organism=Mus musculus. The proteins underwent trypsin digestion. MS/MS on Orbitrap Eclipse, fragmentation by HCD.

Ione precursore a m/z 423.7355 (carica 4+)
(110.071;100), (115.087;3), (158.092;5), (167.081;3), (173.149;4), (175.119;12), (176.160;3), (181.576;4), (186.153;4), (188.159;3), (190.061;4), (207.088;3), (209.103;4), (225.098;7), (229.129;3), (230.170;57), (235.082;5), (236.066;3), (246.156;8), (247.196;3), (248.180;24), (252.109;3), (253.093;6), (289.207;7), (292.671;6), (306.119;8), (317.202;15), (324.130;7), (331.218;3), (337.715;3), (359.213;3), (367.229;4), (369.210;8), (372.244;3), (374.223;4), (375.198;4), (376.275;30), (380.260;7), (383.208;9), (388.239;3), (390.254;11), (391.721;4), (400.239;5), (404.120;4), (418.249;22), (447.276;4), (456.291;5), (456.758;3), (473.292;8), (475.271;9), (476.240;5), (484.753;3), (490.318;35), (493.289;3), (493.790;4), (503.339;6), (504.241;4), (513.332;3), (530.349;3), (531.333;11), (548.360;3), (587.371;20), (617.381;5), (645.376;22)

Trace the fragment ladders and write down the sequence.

The precursor is at m/z 423.7355, its charge is 4+, and its neutral mass is 1690.913 Da.

y ions read from the C-terminal end; the starting point is water plus a proton (19.018):
y1 376.275: +357.257 = K(+229.16)
y2 490.318: +114.043 = N
y3 587.371: +97.053 = P
Gap from the last y ion to MH+: 1104.55 = residues not identified by this step

Here is the b series, read from the N-terminus and starting from a proton (1.007):
b1 317.202: +316.195 = S with the terminal +229.16
b2 418.249: +101.047 = T
b3 531.333: +113.084 = L/I
b4 645.376: +114.043 = N

Given the precursor mass, the b ion at 645.376 and the y ion at 587.371 break bonds that are 460.18 apart: residues not identified by this step

These steps get as far as [+229.1629]-STLN[460.18]PNK[+229.1629], leaving the gaps open. L is written for L/I.

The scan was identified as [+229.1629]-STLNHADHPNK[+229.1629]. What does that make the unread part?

The gap of 460.18 is HADH, calculated 460.182.
Total: 1690.916 Da calculated, 1690.913 Da from the precursor.

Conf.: secure, 99%
Fragment matches:
ion	m/z
imm. H	110.071
internal-HA	209.103
internal-DH-CO	225.098
tag ion	230.170
internal-NH	252.109
internal-DH	253.093
a1	289.207
b1	317.202
internal-HAD	324.130
y1	376.275
b5-NH3(2+)	383.208
a2	390.254
b5(2+)	391.721
b2-H2O	400.239
b2	418.249
y2-NH3	473.292
b7-NH3(2+)	476.240
b7(2+)	484.753
y2	490.318
a3	503.339
b3	531.333
y3	587.371
a4	617.381
b4	645.376